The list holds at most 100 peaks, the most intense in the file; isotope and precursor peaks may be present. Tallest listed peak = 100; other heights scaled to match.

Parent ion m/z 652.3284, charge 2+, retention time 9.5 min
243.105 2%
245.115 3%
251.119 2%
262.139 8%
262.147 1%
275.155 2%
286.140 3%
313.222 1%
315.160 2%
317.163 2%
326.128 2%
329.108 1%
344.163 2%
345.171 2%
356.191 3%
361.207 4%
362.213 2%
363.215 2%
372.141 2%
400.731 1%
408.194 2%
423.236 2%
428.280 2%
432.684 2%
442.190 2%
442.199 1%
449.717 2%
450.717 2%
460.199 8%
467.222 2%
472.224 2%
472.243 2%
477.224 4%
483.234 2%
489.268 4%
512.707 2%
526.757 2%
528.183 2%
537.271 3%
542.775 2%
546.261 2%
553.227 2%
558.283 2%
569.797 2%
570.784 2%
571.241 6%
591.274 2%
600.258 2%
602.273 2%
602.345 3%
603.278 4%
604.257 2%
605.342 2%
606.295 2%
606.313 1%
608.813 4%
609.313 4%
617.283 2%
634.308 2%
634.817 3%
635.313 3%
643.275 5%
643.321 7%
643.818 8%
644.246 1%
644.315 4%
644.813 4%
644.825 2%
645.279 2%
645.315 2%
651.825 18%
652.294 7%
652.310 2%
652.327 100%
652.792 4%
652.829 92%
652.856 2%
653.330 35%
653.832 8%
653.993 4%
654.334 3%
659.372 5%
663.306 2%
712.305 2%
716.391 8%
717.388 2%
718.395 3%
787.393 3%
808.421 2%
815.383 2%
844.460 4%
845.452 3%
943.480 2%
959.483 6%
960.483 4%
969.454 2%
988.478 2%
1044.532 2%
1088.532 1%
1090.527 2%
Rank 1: SKEDQGGIQVDK
Conf.: 99%
Could also be: nothing close
Modified residues: none
Elemental formula: C53H90N16O22
Calculated mass: 1302.6416 Da
Mass error: +0.5 ppm
Matched intensity: 70%
Bonds covered: 10 of 11
Protein: Uncharacterized protein LOC101498325 (LOC101498325, A0A3Q7XRS6)
Protein's organism: Cicer arietinum
Measured neutral mass: 1302.642 Da
Residues whose order the peaks leave open: D11-K12
Peak labels:
245.115	y2-NH3
262.139	y2
345.171	b3
356.191	int(QGGI)
361.207	y3
362.213	y3 13C
408.194	b8 2+
442.190	b4-H2O
460.199	b4
472.224	b9 2+
472.243	y4-NH3
489.268	y4
571.241	b5-NH3
602.345	y5
608.813	y11 2+
609.313	y11 2+ 13C
617.283	a6
643.321	prec-H2O 2+
643.818	prec-NH3 2+
644.315	prec-NH3 2+ 13C
644.813	prec-NH3 2+ 13C2
645.279	b6
645.315	prec-NH3 2+ 13C3
652.327	prec 2+
652.829	prec 2+ 13C
653.330	prec 2+ 13C2
653.832	prec 2+ 13C3
659.372	y6
716.391	y7
717.388	y7 13C
787.393	a8
815.383	b8
844.460	y8
959.483	y9
960.483	y9 13C
1088.532	y10

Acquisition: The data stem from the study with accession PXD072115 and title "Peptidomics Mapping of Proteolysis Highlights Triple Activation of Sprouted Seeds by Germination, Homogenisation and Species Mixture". The study examines how germination, homogenisation of sprouts and co-incubation of homogenates from different species enhance proteolysis of seed proteins. Peptides released from chickpea, lentil, mung bean and broccoli were profiled in soaked seeds, sprouted seeds, and homogenised sprouts incubated alone or mixed with other species. MS/MS acquired on timsTOF Pro.